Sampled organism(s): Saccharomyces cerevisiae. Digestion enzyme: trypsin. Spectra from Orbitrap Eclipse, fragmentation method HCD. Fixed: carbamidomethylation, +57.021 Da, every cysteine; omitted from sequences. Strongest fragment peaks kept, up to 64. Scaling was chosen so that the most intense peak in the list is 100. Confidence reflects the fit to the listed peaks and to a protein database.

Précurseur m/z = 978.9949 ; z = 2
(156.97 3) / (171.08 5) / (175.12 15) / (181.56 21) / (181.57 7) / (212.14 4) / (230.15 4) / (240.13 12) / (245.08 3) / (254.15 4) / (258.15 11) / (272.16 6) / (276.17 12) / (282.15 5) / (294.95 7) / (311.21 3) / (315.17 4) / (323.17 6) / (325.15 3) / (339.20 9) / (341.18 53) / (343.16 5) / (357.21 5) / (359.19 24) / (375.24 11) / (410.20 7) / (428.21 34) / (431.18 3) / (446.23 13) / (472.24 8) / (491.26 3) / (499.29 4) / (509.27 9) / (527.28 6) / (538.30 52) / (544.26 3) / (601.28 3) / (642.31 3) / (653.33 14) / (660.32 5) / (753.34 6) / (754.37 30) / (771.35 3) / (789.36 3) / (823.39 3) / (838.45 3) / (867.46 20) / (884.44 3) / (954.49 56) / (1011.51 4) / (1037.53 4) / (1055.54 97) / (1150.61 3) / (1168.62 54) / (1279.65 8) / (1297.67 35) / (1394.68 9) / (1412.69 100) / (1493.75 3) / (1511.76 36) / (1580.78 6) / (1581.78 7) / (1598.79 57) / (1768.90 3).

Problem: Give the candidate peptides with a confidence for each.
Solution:
- STK[+42.0106]SVDELTSLTDYVTR | 99%

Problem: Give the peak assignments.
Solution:
- 175.12: y(1)
- 276.17: y(2)
- 375.24: y(3)
- 538.30: y(4)
- 653.33: y(5)
- 754.37: y(6)
- 867.46: y(7)
- 954.49: y(8)
- 1055.54: y(9)
- 1168.62: y(10)
- 1297.67: y(11)
- 1412.69: y(12)
- 1511.76: y(13)
- 1598.79: y(14)
- 1768.90: y(15)
- 359.19: b(3)
- 446.23: b(4)
- 660.32: b(6)
- 789.36: b(7)
- 1037.53: y(9)-H2O
- 1150.61: y(10)-H2O
- 1279.65: y(11)-H2O
- 1394.68: y(12)-H2O
- 1493.75: y(13)-H2O
- 1580.78: y(14)-H2O
- 1581.78: y(14)-NH3
- 171.08: b(2)-H2O
- 341.18: b(3)-H2O
- 428.21: b(4)-H2O
- 527.28: b(5)-H2O
- 642.31: b(6)-H2O
- 771.35: b(7)-H2O
- 884.44: b(8)-H2O
- 230.15: internal K[+42.0106]S-CO
- 240.13: internal K[+42.0106]S-H2O
- 245.08: internal DE
- 254.15: internal TK[+42.0106]-H2O
- 258.15: internal K[+42.0106]S
- 272.16: internal TK[+42.0106]
- 339.20: internal K[+42.0106]SV-H2O
- 357.21: internal K[+42.0106]SV
- 431.18: internal SVDE
- 472.24: internal K[+42.0106]SVD